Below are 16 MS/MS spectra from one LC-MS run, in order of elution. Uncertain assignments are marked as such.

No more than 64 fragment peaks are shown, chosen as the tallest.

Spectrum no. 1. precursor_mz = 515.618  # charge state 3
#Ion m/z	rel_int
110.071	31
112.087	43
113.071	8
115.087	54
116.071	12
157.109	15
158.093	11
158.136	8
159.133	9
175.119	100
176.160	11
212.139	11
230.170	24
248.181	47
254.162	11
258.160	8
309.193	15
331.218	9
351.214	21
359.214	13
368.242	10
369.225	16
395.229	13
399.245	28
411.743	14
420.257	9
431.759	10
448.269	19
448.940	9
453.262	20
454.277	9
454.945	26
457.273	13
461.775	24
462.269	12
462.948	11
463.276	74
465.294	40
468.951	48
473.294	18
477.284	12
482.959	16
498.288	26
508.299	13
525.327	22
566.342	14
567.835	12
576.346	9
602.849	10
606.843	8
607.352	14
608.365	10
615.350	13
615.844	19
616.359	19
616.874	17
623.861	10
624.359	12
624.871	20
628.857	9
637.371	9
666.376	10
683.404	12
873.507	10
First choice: [TMT6plex]-ERPART[Phospho]PPRR
Assignment confidence: 99%
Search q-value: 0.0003
Neutral mass: 1543.832 Da
Peak identities:
  112.087 immonium R-NH3
  157.109 y1-H2O+
  158.093 y1-NH3+
  175.119 y1+
  230.170 whole tag
  258.160 b2++
  331.218 y2+
  351.214 int(PPR)
  359.214 b1+
  411.743 b5-NH3++
  420.257 b5++
  461.775 b6-H3PO4++
  482.959 precursor-H3PO4+++
  498.288 b2-NH3+
  508.299 y4-NH3+
  525.327 y4+
  608.365 y5-H3PO4+
  666.376 b4-NH3+
  683.404 b4+

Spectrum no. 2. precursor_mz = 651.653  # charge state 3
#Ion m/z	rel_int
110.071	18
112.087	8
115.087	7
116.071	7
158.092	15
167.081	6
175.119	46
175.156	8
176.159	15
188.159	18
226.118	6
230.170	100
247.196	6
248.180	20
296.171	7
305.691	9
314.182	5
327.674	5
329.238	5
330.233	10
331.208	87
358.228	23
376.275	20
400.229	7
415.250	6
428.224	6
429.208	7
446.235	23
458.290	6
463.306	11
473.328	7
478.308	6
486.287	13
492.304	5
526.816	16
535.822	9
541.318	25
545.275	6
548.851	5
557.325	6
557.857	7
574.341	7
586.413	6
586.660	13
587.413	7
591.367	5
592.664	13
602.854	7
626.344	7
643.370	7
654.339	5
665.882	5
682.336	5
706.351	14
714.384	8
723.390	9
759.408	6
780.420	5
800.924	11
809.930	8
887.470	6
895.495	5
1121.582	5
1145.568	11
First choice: [TMT6plex]-QQAS[Phospho]K[TMT6plex]SPY[Phospho]NGVR
Assignment confidence: 55%
Lower-ranked matches: [TMT6plex]-QQAS[Phospho]K[TMT6plex]S[Phospho]PYNGVR, 30%; [TMT6plex]-QQASK[TMT6plex]S[Phospho]PY[Phospho]NGVR, 15%
Neutral mass: 1951.937 Da
Peak identities for the leading candidate:
  112.087 immonium R-NH3
  158.092 y1-NH3+
  175.119 y1+
  230.170 whole tag
  314.182 y3-NH3+
  330.233 a1+
  331.208 y3+
  358.228 b1+
  428.224 y4-NH3+
  458.290 a2+
  486.287 b2+
  492.304 b5-H3PO4++
  535.822 b6-H3PO4++
  557.325 b3+
  626.344 b4-H3PO4+

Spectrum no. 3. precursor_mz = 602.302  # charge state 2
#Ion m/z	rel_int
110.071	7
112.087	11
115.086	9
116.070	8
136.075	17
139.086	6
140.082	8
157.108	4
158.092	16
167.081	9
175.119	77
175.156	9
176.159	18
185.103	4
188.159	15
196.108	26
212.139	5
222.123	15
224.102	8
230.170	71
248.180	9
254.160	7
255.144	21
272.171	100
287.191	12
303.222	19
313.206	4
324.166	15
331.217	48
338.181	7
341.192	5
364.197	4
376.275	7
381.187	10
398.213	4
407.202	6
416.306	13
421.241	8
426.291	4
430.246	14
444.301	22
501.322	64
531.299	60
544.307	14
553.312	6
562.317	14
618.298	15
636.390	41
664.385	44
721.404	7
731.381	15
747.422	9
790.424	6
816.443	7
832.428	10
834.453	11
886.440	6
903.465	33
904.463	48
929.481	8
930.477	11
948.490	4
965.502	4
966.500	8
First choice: [TMT6plex]-TIGYTS[Phospho]PR
Assignment confidence: 98%
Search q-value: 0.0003
Neutral mass: 1202.589 Da
Peak identities:
  112.087 immonium R-NH3
  136.075 immonium Y
  157.108 y1-H2O+
  158.092 y1-NH3+
  175.119 y1+
  230.170 whole tag
  254.160 y2-H2O+
  255.144 y2-NH3+
  272.171 y2+
  303.222 a1+
  331.217 b1+
  341.192 y3-H3PO4+
  416.306 a2+
  426.291 b2-H2O+
  444.301 b2+
  501.322 b3+
  553.312 precursor-H3PO4++
  636.390 a4+
  664.385 b4+
  747.422 b5-H2O+
  834.453 b6-H3PO4+

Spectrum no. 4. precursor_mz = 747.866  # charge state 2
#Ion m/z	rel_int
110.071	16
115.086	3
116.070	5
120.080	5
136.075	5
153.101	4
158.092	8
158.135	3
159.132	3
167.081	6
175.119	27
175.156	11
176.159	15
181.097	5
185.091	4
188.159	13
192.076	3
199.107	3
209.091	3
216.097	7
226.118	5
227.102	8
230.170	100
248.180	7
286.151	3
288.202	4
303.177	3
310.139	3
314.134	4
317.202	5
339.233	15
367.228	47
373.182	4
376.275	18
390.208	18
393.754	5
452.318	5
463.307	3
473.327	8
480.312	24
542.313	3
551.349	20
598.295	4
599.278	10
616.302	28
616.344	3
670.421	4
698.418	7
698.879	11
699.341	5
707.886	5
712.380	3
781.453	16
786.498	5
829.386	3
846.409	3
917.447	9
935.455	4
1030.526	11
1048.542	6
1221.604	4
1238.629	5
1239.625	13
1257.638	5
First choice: [TMT6plex]-HIAFT[Phospho]PESQR
Assignment confidence: 99%
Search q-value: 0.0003
Neutral mass: 1493.717 Da
Peak identities:
  110.071 immonium H
  120.080 immonium F
  158.092 y1-NH3+
  175.119 y1+
  199.107 int(PE-CO)
  209.091 int(PE-H2O)
  216.097 int(SQ)
  227.102 int(PE)
  230.170 whole tag
  286.151 y2-NH3+
  303.177 y2+
  314.134 int(PES)
  339.233 a1+
  367.228 b1+
  373.182 y3-NH3+
  390.208 y3+
  452.318 a2+
  480.312 b2+
  551.349 b3+
  598.295 y5-H2O+
  599.278 y5-NH3+
  616.302 y5+
  670.421 a4+
  698.418 b4+
  698.879 precursor-H3PO4++
  699.341 y6-H3PO4+
  781.453 b5-H3PO4+
  846.409 y7-H3PO4+
  917.447 y8-H3PO4+
  1030.526 y9-H3PO4+

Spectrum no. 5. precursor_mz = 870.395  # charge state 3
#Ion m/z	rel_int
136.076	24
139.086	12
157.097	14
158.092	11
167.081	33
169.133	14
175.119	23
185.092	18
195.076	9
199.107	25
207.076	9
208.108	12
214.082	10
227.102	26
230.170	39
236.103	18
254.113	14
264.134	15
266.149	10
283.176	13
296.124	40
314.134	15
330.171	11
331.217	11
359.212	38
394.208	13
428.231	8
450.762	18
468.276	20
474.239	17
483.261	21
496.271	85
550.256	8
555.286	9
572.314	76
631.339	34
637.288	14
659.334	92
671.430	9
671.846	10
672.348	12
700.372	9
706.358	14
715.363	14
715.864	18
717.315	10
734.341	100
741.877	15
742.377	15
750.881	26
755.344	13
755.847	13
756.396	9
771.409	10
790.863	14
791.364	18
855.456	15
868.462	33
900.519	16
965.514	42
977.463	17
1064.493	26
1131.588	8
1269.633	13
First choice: [TMT6plex]-EHYPVSS[Phospho]PSSPS[Phospho]PPAQPGGVSR
Assignment confidence: 35%
Lower-ranked matches: [TMT6plex]-EHYPVSSPSS[Phospho]PS[Phospho]PPAQPGGVSR, 20%; [TMT6plex]-EHYPVSS[Phospho]PSS[Phospho]PSPPAQPGGVSR, 15%; [TMT6plex]-EHYPVS[Phospho]SPSSPS[Phospho]PPAQPGGVSR, 10%
Neutral mass: 2608.163 Da
Peak identities for the leading candidate:
  136.076 immonium Y
  157.097 int(GV)
  158.092 y1-NH3+
  167.081 int(PS-H2O)
  175.119 y1+
  185.092 int(PS)
  230.170 whole tag
  266.149 int(PPA)
  330.171 b3++
  331.217 a1+
  359.212 b1+
  394.208 int(PPAQ)
  428.231 b5++
  468.276 a2+
  483.261 y10++
  496.271 b2+
  555.286 y6-NH3+
  572.314 y6+
  631.339 a3+
  659.334 b3+
  700.372 y7+
  771.409 y8+
  855.456 b5+
  868.462 y9+
  965.514 y10+
  1131.588 y12-H3PO4+

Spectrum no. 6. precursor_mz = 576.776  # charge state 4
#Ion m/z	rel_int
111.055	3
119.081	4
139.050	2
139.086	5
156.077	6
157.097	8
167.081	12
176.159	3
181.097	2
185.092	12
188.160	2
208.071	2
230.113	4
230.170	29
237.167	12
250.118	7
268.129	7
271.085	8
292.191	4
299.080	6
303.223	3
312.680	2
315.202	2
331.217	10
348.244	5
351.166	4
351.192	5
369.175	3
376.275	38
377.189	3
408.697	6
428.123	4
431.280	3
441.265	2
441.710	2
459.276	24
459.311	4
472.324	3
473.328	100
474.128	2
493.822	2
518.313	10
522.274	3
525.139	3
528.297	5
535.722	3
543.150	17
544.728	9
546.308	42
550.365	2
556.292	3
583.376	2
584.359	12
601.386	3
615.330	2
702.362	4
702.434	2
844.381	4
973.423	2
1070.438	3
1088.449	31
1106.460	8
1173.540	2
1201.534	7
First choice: [TMT6plex]-TQSSS[Phospho]C[Carbamidomethyl]EDLPSTTQPK[TMT6plex]
Assignment confidence: 45%
Lower-ranked matches: [TMT6plex]-TQSS[Phospho]SC[Carbamidomethyl]EDLPSTTQPK[TMT6plex], 35%; [TMT6plex]-TQS[Phospho]SSC[Carbamidomethyl]EDLPSTTQPK[TMT6plex], 10%
Neutral mass: 2303.075 Da
Peak identities for the leading candidate:
  157.097 int(PS-CO)
  167.081 int(PS-H2O)
  185.092 int(PS)
  230.113 int(TQ)
  230.170 whole tag
  237.167 y2++
  303.223 a1+
  331.217 b1+
  376.275 y1+
  431.280 a2+
  441.265 b2-H2O+
  459.276 b2+
  473.328 y2+
  518.313 a3+
  528.297 b3-H2O+
  546.308 b3+
  583.376 y3-H2O+
  584.359 y3-NH3+
  601.386 y3+
  615.330 b4-H2O+
  702.362 b5-H3PO4+
  702.434 y4+
  1106.460 b8-H3PO4+

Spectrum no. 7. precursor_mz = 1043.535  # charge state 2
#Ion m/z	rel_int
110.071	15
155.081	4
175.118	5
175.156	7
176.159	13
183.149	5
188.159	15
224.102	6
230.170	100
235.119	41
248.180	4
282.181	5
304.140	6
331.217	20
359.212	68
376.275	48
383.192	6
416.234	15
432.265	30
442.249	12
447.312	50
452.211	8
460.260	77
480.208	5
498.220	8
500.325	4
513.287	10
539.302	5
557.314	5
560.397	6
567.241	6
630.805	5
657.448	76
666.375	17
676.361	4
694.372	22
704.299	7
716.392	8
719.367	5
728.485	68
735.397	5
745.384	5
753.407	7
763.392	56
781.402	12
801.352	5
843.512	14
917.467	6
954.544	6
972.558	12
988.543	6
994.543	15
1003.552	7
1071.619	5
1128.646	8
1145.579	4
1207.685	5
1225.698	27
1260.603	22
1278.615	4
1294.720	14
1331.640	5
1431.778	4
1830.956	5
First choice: [TMT6plex]-ETPHS[Phospho]PGVEDAPIAK[TMT6plex]
Assignment confidence: 99%
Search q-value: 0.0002
Neutral mass: 2085.055 Da
Peak identities:
  110.071 immonium H
  155.081 int(PG)
  230.170 whole tag
  235.119 int(PH)
  282.181 int(API)
  331.217 a1+
  359.212 b1+
  376.275 y1+
  383.192 int(PGVE)
  432.265 a2+
  442.249 b2-H2O+
  447.312 y2+
  460.260 b2+
  498.220 int(PGVED)
  539.302 b3-H2O+
  557.314 b3+
  560.397 y3+
  630.805 b10-H3PO4++
  657.448 y4+
  666.375 a4+
  676.361 b4-H2O+
  694.372 b4+
  716.392 y12-H3PO4++
  728.485 y5+
  763.392 b5-H3PO4+
  843.512 y6+
  917.467 b7-H3PO4+
  954.544 y7-H2O+
  972.558 y7+
  994.543 precursor-H3PO4++
  1071.619 y8+
  1128.646 y9+
  1145.579 b9-H3PO4+
  1207.685 y10-H2O+
  1225.698 y10+
  1260.603 b10-H3PO4+
  1294.720 y11-H3PO4+
  1331.640 b11-H3PO4+
  1431.778 y12-H3PO4+

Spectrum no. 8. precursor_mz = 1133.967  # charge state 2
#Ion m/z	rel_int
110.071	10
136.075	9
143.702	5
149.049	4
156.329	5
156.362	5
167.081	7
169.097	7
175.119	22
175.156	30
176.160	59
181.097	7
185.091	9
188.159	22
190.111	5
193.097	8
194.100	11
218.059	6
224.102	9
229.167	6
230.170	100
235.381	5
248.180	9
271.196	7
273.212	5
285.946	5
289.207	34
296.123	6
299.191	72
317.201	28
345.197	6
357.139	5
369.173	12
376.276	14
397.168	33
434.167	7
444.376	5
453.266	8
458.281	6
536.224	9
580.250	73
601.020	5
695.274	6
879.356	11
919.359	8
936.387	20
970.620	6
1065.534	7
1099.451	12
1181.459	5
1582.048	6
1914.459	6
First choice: [TMT6plex]-S[Phospho]PGSSWQEYGPSDTC[Carbamidomethyl]GSR
Assignment confidence: 90%
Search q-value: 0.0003
Neutral mass: 2265.919 Da
Peak identities:
  136.075 immonium Y
  175.119 y1+
  230.170 whole tag
  357.139 int(GPSD)
  369.173 a1+
  397.168 b1+
  453.266 b3-H3PO4+
  580.250 y5+
  695.274 y6+
  879.356 y8+
  919.359 y9-NH3+
  936.387 y9+
  1099.451 y10+

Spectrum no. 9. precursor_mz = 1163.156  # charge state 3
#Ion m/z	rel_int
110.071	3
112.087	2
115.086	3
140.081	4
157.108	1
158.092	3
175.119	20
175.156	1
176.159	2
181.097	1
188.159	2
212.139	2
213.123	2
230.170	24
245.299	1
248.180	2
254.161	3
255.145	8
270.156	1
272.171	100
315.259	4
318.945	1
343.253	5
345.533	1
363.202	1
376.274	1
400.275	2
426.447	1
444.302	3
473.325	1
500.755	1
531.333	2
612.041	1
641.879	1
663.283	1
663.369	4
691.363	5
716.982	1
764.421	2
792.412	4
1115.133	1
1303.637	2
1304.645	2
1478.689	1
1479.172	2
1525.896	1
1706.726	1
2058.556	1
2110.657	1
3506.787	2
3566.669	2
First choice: [TMT6plex]-LTSC[Carbamidomethyl]TPGLEDEK[TMT6plex]EAS[Phospho]ENET[Phospho]DM[Oxidation]EDPR
Assignment confidence: 90%
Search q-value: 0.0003
Neutral mass: 3486.446 Da
Peak identities:
  112.087 immonium R-NH3
  157.108 y1-H2O+
  158.092 y1-NH3+
  175.119 y1+
  230.170 whole tag
  254.161 y2-H2O+
  255.145 y2-NH3+
  272.171 y2+
  315.259 a1+
  343.253 b1+
  444.302 b2+
  531.333 b3+
  663.369 a4+
  691.363 b4+
  764.421 a5+
  792.412 b5+
  1303.637 b10+
  1304.645 b10+ 13C

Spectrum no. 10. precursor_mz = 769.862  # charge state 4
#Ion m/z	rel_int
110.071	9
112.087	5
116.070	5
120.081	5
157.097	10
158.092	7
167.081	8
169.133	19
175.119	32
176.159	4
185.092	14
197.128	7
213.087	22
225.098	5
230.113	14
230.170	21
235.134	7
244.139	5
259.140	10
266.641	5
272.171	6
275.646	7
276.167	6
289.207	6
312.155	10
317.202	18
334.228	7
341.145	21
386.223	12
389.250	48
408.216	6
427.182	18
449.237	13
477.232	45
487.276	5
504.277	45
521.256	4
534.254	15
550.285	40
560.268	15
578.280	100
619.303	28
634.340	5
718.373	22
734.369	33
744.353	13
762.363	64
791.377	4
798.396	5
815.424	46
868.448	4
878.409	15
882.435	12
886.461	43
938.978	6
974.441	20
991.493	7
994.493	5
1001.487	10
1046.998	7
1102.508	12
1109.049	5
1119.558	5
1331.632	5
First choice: [TMT6plex]-SC[Carbamidomethyl]TPSPDQIS[Phospho]HRASLEDAPVDDLTR
Assignment confidence: 55%
Lower-ranked matches: [TMT6plex]-SC[Carbamidomethyl]TPSPDQISHRAS[Phospho]LEDAPVDDLTR, 40%
Neutral mass: 3075.419 Da
Peak identities for the leading candidate:
  110.071 immonium H
  112.087 immonium R-NH3
  157.097 int(PS-CO)
  158.092 y1-NH3+
  167.081 int(PS-H2O)
  169.133 int(PV-CO)
  175.119 y1+
  185.092 int(PS)
  197.128 int(PV)
  213.087 int(PD)
  230.170 whole tag
  259.140 y2-NH3+
  276.167 y2+
  289.207 a1+
  312.155 int(PVD)
  317.202 b1+
  341.145 int(PDQ)
  389.250 y3+
  408.216 y7++
  427.182 int(PVDD)
  449.237 a2+
  477.232 b2+
  504.277 y4+
  550.285 a3+
  560.268 b3-H2O+
  578.280 b3+
  619.303 y5+
  718.373 y6+
  734.369 a5+
  744.353 b5-H2O+
  762.363 b5+
  798.396 y7-NH3+
  815.424 y7+
  868.448 y8-H2O+
  882.435 y16-H3PO4++
  886.461 y8+
  938.978 y17-H3PO4++
  974.441 b7+
  1001.487 y9+
  1046.998 b17-H3PO4++
  1102.508 b8+
  1109.049 y20-H3PO4++
  1331.632 y24-H3PO4++

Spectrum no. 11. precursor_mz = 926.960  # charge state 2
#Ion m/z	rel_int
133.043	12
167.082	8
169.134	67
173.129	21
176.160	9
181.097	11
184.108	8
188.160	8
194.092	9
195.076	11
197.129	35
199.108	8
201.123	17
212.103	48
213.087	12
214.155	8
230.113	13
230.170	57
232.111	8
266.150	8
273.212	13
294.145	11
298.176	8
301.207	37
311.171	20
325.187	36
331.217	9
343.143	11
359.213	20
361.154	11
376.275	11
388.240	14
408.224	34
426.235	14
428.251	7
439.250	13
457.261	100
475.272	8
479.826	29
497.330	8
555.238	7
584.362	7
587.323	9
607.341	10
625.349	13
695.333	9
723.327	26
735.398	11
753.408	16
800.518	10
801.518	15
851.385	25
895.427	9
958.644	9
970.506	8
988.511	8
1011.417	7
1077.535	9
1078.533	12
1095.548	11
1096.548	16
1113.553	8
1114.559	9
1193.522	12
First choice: [TMT6plex]-ASS[Phospho]PAQC[Carbamidomethyl]VTPVQTVV
Assignment confidence: 99%
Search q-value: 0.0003
Neutral mass: 1851.905 Da
Peak identities:
  133.043 immonium C(cam)
  230.170 whole tag
  273.212 a1+
  298.176 int(VTP)
  301.207 b1+
  325.187 int(PVQ)
  343.143 int(C[Carbamidomethyl]VT-H2O)
  361.154 int(C[Carbamidomethyl]VT)
  388.240 b2+
  426.235 int(TPVQ)
  428.251 y4-H2O+
  457.261 b3-H3PO4+
  555.238 b3+
  625.349 b5-H3PO4+
  695.333 a5+
  723.327 b5+
  753.408 b6-H3PO4+
  851.385 b6+
  1011.417 b7+
  1113.553 b9-H3PO4+
  1114.559 b9-H3PO4+ 13C
  1193.522 b9-H2O+

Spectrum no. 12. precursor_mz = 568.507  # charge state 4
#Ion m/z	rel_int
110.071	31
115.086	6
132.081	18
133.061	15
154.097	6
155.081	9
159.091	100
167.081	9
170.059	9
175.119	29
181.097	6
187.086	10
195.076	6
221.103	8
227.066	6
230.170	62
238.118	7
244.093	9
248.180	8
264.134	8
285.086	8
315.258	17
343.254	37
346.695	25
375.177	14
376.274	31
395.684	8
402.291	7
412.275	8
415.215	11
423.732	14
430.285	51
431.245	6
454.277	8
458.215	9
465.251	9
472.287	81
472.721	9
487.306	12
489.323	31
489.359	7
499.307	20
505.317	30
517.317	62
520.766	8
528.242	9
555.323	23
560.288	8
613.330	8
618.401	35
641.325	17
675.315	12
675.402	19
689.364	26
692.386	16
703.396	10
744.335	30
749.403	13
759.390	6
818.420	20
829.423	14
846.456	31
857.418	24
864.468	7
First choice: [TMT6plex]-LSSWDQAET[Phospho]PGHT[Phospho]PSLR
Assignment confidence: 99%
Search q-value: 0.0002
Neutral mass: 2269.999 Da
Peak identities:
  110.071 immonium H
  155.081 int(PG)
  159.091 immonium W
  175.119 y1+
  230.170 whole tag
  244.093 int(DQ)
  315.258 a1+
  343.254 b1+
  346.695 y6-H3PO4++
  395.684 y6++
  402.291 a2+
  412.275 b2-H2O+
  423.732 y8-H3PO4++
  430.285 b2+
  454.277 y4-H2O+
  472.287 y4+
  472.721 y8++
  489.323 a3+
  499.307 b3-H2O+
  517.317 b3+
  555.323 y5-H3PO4+
  675.402 a4+
  692.386 y6-H3PO4+
  703.396 b4+
  749.403 y7-H3PO4+
  818.420 b5+
  846.456 y8-H3PO4+

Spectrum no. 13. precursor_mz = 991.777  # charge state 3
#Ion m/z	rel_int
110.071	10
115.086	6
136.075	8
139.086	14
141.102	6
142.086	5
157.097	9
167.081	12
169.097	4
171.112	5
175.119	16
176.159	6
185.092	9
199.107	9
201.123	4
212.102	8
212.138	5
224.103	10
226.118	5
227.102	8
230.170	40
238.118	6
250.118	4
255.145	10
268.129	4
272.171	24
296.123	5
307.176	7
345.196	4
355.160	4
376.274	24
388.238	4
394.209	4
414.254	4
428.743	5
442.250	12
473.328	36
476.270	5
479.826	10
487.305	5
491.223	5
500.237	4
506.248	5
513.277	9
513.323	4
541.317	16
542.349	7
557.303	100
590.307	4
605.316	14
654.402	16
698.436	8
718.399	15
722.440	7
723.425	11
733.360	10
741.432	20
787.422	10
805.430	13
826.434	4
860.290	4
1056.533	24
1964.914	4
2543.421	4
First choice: [TMT6plex]-M[Oxidation]EVLSPAS[Phospho]PGGLS[Phospho]DGNPSLSDPSTPR
Assignment confidence: 70%
Lower-ranked matches: [TMT6plex]-M[Oxidation]EVLS[Phospho]PAS[Phospho]PGGLSDGNPSLSDPSTPR, 15%
Neutral mass: 2972.309 Da
Peak identities for the leading candidate:
  175.119 y1+
  212.102 int(PGG)
  230.170 whole tag
  255.145 y2-NH3+
  272.171 y2+
  442.250 b2-CH4SO+
  500.237 int(PSLSD)
  506.248 b2+
  541.317 b3-CH4SO+
  557.303 y5+
  605.316 b3+
  654.402 b4-CH4SO+
  718.399 b4+
  741.432 b5-CH4SO+
  787.422 b5-H2O+
  805.430 b5+
  1056.533 y10+

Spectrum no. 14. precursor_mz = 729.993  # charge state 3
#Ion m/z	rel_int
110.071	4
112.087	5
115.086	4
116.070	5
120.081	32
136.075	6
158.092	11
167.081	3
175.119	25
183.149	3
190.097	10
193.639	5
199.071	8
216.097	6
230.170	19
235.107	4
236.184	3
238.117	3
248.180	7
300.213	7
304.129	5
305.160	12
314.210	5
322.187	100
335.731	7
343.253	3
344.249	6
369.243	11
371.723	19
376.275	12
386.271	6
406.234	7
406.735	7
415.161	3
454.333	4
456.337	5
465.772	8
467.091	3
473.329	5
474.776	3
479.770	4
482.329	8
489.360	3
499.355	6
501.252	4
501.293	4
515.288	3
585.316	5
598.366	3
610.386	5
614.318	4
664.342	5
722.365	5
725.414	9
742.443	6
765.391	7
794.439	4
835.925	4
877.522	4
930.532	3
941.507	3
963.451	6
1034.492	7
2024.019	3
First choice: [TMT6plex]-RLQDS[Phospho]FAS[Phospho]ETNLDFR
Assignment confidence: 90%
Lower-ranked matches: [TMT6plex]-RLQDS[Phospho]FASET[Phospho]NLDFR, 5%
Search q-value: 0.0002
Neutral mass: 2186.957 Da
Peak identities for the leading candidate:
  112.087 immonium R-NH3
  120.081 immonium F
  158.092 y1-NH3+
  175.119 y1+
  193.639 b1++
  216.097 int(TN)
  230.170 whole tag
  305.160 y2-NH3+
  314.210 b3++
  322.187 y2+
  371.723 b4++
  386.271 b1+
  406.234 b5-H3PO4++
  479.770 b6-H3PO4++
  482.329 b2-NH3+
  499.355 b2+
  515.288 b7-H3PO4++
  610.386 b3-NH3+
  664.342 y5+
  725.414 b4-NH3+
  742.443 b4+
  765.391 y6+
  963.451 y8-H3PO4+
  1034.492 y9-H3PO4+

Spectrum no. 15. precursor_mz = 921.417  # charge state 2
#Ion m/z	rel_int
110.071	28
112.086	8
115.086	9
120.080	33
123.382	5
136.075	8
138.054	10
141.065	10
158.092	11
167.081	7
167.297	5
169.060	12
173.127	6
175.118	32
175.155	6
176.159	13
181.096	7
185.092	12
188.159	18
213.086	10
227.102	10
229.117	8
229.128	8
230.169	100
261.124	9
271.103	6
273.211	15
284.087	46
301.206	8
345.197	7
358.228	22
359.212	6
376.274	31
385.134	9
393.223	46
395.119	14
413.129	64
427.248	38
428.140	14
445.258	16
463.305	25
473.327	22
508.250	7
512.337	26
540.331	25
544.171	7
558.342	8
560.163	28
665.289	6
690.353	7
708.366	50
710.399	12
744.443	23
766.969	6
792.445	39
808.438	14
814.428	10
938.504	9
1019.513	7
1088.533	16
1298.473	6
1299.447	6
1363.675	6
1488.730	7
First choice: [TMT6plex]-AGSIS[Phospho]T[Phospho]LDSLDFAR
Assignment confidence: 85%
Lower-ranked matches: [TMT6plex]-AGSIS[Phospho]TLDS[Phospho]LDFAR, 5%
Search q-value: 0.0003
Neutral mass: 1840.819 Da
Peak identities for the leading candidate:
  112.086 immonium R-NH3
  120.080 immonium F
  158.092 y1-NH3+
  175.118 y1+
  229.128 y2-NH3+
  230.169 whole tag
  273.211 a1+
  301.206 b1+
  358.228 b2+
  393.223 y3+
  427.248 b3-H2O+
  445.258 b3+
  508.250 y4+
  540.331 b4-H2O+
  558.342 b4+
  690.353 y6-H2O+
  708.366 y6+
  1019.513 y9-H3PO4+

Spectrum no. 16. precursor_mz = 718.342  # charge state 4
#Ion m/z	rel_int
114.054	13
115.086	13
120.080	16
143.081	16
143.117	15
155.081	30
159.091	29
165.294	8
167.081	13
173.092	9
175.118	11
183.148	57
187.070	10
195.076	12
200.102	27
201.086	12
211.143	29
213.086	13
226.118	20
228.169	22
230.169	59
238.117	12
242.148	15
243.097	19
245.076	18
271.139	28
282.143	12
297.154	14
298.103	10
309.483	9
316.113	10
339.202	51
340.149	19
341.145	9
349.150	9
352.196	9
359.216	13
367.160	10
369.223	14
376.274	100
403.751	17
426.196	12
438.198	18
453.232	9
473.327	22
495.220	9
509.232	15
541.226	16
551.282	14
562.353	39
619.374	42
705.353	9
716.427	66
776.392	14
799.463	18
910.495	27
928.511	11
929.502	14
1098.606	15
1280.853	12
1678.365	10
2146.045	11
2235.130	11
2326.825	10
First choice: [Acetyl]-AEPLQPDPGAAEDAAAQAVET[Phospho]PGWK[TMT6plex]
Assignment confidence: 90%
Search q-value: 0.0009
Neutral mass: 2869.339 Da
Peak identities:
  114.054 b1+
  159.091 immonium W
  200.102 int(GAA)
  226.118 int(PGA)
  230.169 whole tag
  243.097 b2+
  271.139 int(AAQ)
  297.154 int(PGAA)
  298.103 int(AED-H2O)
  316.113 int(AED)
  339.202 int(PLQ)
  340.149 b3+
  341.145 int(QPD)
  367.160 int(PDPG)
  376.274 y1+
  426.196 int(PGAAE)
  438.198 int(QPDP)
  453.232 b4+
  509.232 int(PDPGAA)
  541.226 int(PGAAED)
  551.282 int(PLQPD)
  562.353 y2+
  619.374 y3+
  716.427 y4+
  799.463 y5-H3PO4+
  928.511 y6-H3PO4+
  1098.606 y8-H3PO4+

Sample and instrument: Derived from Homo sapiens. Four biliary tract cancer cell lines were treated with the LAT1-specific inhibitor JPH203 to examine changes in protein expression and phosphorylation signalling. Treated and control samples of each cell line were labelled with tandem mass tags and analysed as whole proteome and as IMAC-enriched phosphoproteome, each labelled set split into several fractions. Cells treated with JPH203 for 1 day; proteins digested, TMT-labelled, phosphopeptides enriched by immobilized metal affinity chromatography (IMAC) or whole proteome analysed; fractionated; LC-MS/MS on Q Exactive with MS2-based TMT quantitation. Conditions of this sample: strain: KKU-100; material: biliary tract cancer cells; extract: IMAC phosphopeptide enrichment. Protease used: trypsin. Instrument of acquisition: Q Exactive.